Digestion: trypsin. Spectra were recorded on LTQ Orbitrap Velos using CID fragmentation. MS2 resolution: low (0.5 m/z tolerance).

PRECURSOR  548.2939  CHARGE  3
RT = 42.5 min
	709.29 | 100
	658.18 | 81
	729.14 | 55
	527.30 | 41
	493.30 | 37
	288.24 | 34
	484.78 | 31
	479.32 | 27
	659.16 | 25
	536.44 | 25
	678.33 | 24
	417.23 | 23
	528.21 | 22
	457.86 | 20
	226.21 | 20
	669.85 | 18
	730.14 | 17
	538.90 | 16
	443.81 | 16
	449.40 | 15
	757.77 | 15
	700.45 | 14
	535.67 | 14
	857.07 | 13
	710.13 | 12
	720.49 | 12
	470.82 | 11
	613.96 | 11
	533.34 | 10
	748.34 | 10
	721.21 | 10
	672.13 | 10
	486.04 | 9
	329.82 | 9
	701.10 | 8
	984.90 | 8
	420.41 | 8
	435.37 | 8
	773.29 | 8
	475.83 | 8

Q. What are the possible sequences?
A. PKPYWNQALQELR
Est. probability: 99%

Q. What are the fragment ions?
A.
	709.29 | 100 y11^2+
	658.18 | 81 y5
	729.14 | 55 y6
	527.30 | 41 none
	493.30 | 37 b8^2+
	288.24 | 34 y2
	484.78 | 31 none
	479.32 | 27 none
	659.16 | 25 y5 isotope
	536.44 | 25 none
	678.33 | 24 b11^2+
	417.23 | 23 y3
	528.21 | 22 none
	457.86 | 20 b7^2+
	226.21 | 20 b2
	669.85 | 18 none
	730.14 | 17 y6 isotope
	538.90 | 16 none
	443.81 | 16 none
	449.40 | 15 none
	757.77 | 15 none
	700.45 | 14 y11-H2O^2+
	535.67 | 14 none
	857.07 | 13 none
	710.13 | 12 none
	720.49 | 12 none
	470.82 | 11 none
	613.96 | 11 b10^2+
	533.34 | 10 none
	748.34 | 10 none
	721.21 | 10 none
	672.13 | 10 b5
	486.04 | 9 b4 or y8^2+
	329.82 | 9 y5^2+
	701.10 | 8 none
	984.90 | 8 none
	420.41 | 8 y7-H2O^2+
	435.37 | 8 none
	773.29 | 8 y12^2+
	475.83 | 8 none

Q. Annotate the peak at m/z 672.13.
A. What appears at m/z 672.13 is b5, namely the first 5 residues (PKPYW), charge 1+.

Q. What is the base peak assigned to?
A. m/z 709.29 = y11^2+; the last 11 residues (PYWNQALQELR), charge 2+.

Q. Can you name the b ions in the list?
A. b2, b5, b7, b8, b10 and b11.

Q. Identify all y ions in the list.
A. y2, y3, y5, y6, y11 and y12.